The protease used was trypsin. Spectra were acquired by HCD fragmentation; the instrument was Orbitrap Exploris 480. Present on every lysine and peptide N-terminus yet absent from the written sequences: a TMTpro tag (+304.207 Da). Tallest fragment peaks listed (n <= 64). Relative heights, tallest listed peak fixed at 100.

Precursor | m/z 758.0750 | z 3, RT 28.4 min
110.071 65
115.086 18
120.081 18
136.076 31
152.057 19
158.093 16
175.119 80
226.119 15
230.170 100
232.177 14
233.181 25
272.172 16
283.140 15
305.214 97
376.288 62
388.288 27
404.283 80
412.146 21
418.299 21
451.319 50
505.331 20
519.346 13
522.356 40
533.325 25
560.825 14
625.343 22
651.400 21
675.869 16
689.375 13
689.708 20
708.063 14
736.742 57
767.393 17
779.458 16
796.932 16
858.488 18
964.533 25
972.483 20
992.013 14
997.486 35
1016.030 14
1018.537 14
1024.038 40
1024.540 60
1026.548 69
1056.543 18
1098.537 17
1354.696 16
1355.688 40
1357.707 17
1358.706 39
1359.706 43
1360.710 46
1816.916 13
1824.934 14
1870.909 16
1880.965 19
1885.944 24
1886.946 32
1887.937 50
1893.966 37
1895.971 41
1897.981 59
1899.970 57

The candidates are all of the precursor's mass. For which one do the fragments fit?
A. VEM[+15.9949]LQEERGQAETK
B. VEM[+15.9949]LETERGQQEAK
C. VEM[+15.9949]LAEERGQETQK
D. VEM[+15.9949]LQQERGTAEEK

Option B: VEM[+15.9949]LETERGQQEAK. How many b and y ions does each candidate match? 4 for A, 11 for B, 4 for C and 4 for D.

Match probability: 99%
Peak identities: cleaved tag at 305.214 | a1 at 376.288 | b1 at 404.283 | y1 at 451.319 | a2 at 505.331 | y2 at 522.356 | b2 at 533.325 | y7^2 at 560.825 | y8^2 at 625.343 | y3 at 651.400 | y9^2 at 675.869 | parent-CH4SO^3 at 736.742 | y4 at 779.458 | y11^2 at 796.932 | b5-CH4SO at 858.488 | y6 at 964.533